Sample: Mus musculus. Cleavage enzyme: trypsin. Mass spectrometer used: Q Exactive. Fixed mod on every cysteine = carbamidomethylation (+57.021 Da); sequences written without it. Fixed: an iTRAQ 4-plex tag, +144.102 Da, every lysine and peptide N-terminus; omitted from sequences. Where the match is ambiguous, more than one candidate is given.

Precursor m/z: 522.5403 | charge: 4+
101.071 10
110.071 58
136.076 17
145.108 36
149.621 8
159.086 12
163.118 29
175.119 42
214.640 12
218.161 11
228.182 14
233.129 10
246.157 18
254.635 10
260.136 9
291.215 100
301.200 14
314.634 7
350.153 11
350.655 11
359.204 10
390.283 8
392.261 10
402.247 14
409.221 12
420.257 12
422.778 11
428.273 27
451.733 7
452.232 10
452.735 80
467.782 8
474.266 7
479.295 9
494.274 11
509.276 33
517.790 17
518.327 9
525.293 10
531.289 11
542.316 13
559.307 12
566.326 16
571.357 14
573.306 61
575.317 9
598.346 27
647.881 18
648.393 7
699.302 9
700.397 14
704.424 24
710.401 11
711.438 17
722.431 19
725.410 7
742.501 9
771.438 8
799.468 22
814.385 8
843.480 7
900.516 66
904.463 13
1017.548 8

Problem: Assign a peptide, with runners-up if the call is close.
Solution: EKENDLQVTSLNHK (almost certain, 99%)

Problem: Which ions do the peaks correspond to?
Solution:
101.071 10 imm. Q
110.071 58 imm. H
136.076 17 n/a
145.108 36 intact tag
149.621 8 n/a
159.086 12 n/a
163.118 29 n/a
175.119 42 n/a
214.640 12 y2^2
218.161 11 n/a
228.182 14 n/a
233.129 10 n/a
246.157 18 a1
254.635 10 n/a
260.136 9 n/a
291.215 100 y1
301.200 14 n/a
314.634 7 n/a
350.153 11 n/a
350.655 11 n/a
359.204 10 n/a
390.283 8 n/a
392.261 10 n/a
402.247 14 n/a
409.221 12 n/a
420.257 12 n/a
422.778 11 n/a
428.273 27 y2
451.733 7 n/a
452.232 10 n/a
452.735 80 b5^2
467.782 8 n/a
474.266 7 n/a
479.295 9 n/a
494.274 11 n/a
509.276 33 b6^2
517.790 17 n/a
518.327 9 n/a
525.293 10 y3-NH3
531.289 11 n/a
542.316 13 y3
559.307 12 n/a
566.326 16 n/a
571.357 14 n/a
573.306 61 b7^2
575.317 9 n/a
598.346 27 n/a
647.881 18 n/a
648.393 7 n/a
699.302 9 n/a
700.397 14 n/a
704.424 24 n/a
710.401 11 n/a
711.438 17 n/a
722.431 19 n/a
725.410 7 y5-NH3
742.501 9 n/a
771.438 8 n/a
799.468 22 n/a
814.385 8 n/a
843.480 7 y6
900.516 66 n/a
904.463 13 b5
1017.548 8 b6

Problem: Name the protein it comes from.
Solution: Dynein axonemal heavy chain 8 (Dnah8, Q91XQ0), residues 3724 to 3737.

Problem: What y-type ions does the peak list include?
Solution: y1, y2, y3 and y6.